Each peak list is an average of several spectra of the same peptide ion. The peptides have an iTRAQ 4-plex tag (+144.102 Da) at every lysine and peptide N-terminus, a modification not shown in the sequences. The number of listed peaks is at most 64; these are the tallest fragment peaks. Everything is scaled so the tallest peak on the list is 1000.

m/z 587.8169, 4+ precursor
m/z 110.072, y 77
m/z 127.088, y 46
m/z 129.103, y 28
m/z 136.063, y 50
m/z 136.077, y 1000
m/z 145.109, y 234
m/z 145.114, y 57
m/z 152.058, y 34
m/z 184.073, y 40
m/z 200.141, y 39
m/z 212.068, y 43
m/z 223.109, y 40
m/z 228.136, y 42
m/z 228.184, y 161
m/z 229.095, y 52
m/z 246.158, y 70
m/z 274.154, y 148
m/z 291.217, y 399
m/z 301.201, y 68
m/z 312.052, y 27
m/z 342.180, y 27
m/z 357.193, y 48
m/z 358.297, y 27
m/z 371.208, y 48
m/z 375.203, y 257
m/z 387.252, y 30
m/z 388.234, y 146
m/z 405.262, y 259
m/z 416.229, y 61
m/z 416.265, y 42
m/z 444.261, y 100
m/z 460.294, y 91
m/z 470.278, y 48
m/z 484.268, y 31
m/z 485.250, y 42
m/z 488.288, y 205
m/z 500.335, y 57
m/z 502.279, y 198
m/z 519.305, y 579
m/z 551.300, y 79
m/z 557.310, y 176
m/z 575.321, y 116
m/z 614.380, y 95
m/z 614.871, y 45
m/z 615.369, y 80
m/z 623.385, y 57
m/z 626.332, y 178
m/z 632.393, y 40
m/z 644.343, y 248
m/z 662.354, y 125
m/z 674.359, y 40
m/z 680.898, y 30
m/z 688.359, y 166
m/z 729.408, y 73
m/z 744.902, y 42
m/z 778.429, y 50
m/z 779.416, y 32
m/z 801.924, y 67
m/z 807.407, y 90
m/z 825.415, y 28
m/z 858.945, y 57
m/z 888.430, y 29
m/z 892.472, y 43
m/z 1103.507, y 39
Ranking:
  ETISSYYDKINNINNK (prob. 0.99)
Modified residues: only the fixed ones
Explained intensity: 80%
Backbone bonds with an ion: 15 of 15
Protein: Reticulocyte-binding protein homolog 1 (RH1, P86148)
Location: 2122-2137
Fragment ions:
ion	m/z
Imm-Y	136.077
y3	519.305
y1	291.217
y2	405.262
b2	375.203
b5-H2O	644.343
whole tag	145.109
b3	488.288
y3-NH3	502.279
b4-H2O	557.310
b9^2+	688.359
b1	274.154
y2-NH3	388.234
b5	662.354
b4	575.321
y4-H2O	614.380
a3	460.294
b6-H2O	807.407
y4-NH3	615.369
internal-YDK	551.300
y5-NH3	729.408
a1	246.158
b11^2+	801.924
y8^2+	623.385
internal-KIN	500.335
b12^2+	858.945
internal-NN	229.095
b2-H2O	357.193
b3-H2O	470.278
y8-NH3^2+	614.871
internal-IN	228.136
b10^2+	744.902
y4	632.393
internal-IN-CO	200.141
b8	1103.507
y9^2+	680.898
y2-H2O	387.252
b6	825.415
internal-INN	342.180

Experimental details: Source species: Plasmodium falciparum. Acquired with HCD fragmentation.